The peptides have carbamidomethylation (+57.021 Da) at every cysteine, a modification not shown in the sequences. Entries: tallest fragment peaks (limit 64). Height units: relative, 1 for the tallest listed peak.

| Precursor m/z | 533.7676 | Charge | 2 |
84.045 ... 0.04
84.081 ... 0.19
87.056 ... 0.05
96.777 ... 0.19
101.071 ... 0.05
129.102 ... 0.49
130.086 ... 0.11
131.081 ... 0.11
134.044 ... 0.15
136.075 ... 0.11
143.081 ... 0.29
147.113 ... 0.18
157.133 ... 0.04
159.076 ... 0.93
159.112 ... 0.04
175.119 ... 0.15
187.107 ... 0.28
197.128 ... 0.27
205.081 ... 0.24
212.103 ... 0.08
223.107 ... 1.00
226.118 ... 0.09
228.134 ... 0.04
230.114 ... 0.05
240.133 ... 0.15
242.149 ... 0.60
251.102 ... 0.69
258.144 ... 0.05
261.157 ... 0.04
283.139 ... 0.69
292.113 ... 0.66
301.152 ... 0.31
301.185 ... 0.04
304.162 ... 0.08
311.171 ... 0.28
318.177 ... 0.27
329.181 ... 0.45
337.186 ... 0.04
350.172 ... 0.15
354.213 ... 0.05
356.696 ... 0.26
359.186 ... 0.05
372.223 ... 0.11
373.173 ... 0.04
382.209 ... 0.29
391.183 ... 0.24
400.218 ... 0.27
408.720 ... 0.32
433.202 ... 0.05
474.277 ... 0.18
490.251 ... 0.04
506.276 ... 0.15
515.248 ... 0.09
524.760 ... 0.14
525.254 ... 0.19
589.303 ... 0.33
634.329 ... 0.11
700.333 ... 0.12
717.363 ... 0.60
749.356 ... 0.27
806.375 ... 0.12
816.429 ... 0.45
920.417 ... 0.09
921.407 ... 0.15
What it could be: unknown
Precursor neutral mass: 1065.521 Da

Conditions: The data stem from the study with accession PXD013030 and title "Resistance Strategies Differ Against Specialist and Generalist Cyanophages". Conditions of this sample: organism: Synechococcus; treatment: cyanophage infection. Digested with trypsin. Spectra from Q Exactive, fragmentation method HCD.